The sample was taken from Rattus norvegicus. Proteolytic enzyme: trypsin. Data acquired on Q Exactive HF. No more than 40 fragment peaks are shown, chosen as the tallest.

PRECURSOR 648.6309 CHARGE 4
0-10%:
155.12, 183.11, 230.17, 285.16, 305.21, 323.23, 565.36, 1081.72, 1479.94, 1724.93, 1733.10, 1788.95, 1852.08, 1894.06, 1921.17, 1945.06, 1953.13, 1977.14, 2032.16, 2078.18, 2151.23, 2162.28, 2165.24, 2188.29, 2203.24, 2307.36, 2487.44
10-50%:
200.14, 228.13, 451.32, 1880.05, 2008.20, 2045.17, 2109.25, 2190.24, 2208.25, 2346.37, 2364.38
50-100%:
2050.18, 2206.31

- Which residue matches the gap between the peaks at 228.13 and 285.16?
  They sit 57.03 apart, and that matches glycine (G) (residue mass 57.02).

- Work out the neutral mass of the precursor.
  Taking the proton mass 1.00728 off the m/z and then multiplying by 4 gives 2590.494 Da.

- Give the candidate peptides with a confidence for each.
  #1 NLGTPTSSTPRPSITPTK[TMTpro]K[TMTpro] (confidence 99%)

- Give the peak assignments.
  y1 at 451.32; y4 at 1081.72; y8 at 1479.94; y10 at 1733.10; y12 at 1921.17; y13 at 2008.20; y14 at 2109.25; y15 at 2206.31; y16 at 2307.36; y17 at 2364.38; b2 at 228.13; b3 at 285.16; y15-H2O at 2188.29; y17-H2O at 2346.37; a2 at 200.14; tag ion at 305.21

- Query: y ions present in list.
  y1, y4, y8, y10, y12, y13, y14, y15, y16 and y17.

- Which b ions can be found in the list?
  b2 and b3.

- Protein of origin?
  C2CD2-like (C2cd2l, F7EUW3), residues 414 to 432.